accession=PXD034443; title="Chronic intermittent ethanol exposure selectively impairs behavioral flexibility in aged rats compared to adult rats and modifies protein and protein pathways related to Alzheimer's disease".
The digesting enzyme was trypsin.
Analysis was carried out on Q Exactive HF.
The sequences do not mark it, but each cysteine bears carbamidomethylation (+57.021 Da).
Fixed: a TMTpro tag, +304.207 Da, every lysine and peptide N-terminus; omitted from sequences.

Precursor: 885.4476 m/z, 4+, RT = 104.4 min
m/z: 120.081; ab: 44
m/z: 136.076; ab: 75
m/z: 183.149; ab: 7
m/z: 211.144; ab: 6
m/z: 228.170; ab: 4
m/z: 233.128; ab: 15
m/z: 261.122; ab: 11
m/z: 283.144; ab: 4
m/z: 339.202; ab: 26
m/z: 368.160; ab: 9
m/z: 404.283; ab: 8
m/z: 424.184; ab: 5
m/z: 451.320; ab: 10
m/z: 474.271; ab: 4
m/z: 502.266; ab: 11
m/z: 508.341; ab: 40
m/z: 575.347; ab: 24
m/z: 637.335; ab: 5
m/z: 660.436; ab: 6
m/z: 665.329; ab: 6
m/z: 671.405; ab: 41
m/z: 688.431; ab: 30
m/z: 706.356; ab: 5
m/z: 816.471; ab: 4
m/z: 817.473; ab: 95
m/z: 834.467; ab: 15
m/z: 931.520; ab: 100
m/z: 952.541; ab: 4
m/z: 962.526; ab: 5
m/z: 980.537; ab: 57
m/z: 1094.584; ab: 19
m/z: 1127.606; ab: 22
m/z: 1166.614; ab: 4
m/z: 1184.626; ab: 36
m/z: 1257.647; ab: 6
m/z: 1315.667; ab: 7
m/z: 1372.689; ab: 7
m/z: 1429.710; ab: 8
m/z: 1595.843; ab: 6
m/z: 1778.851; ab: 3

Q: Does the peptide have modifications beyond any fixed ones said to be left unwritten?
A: No modifications to list.

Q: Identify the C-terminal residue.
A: Lysine, symbol K.

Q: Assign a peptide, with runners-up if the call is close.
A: VGNIEYFGMGGFYGFPLQYYPYYGK
Reliability: very strong, 99%

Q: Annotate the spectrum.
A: y1 = 451.320 | y2 = 508.341 | y3 = 671.405 | y4 = 834.467 | y5 = 931.520 | y6 = 1094.584 | y7 = 1257.647 | y10 = 1595.843 | b1 = 404.283 | b3 = 575.347 | b4 = 688.431 | b5 = 817.473 | b6 = 980.537 | b7 = 1127.606 | b8 = 1184.626 | b9 = 1315.667 | b10 = 1372.689 | b11 = 1429.710 | b6-H2O = 962.526 | b8-H2O = 1166.614 | b14-H2O = 1778.851 | a4 = 660.436 | a6 = 952.541 | internal PL-CO = 183.149 | internal PL = 211.144 | internal YP-CO = 233.128 | internal YP = 261.122 | internal PLQ = 339.202 | internal YFG = 368.160 | internal YYP = 424.184 | internal PLQY = 502.266 | internal PLQYY = 665.329 | immonium F = 120.081 | immonium Y = 136.076

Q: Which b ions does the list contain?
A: b1, b3, b4, b5, b6, b7, b8, b9, b10 and b11.

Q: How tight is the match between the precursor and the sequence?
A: Against the calculated m/z of 885.4474, the error is +0.2 ppm.

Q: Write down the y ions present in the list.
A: y1, y2, y3, y4, y5, y6, y7 and y10.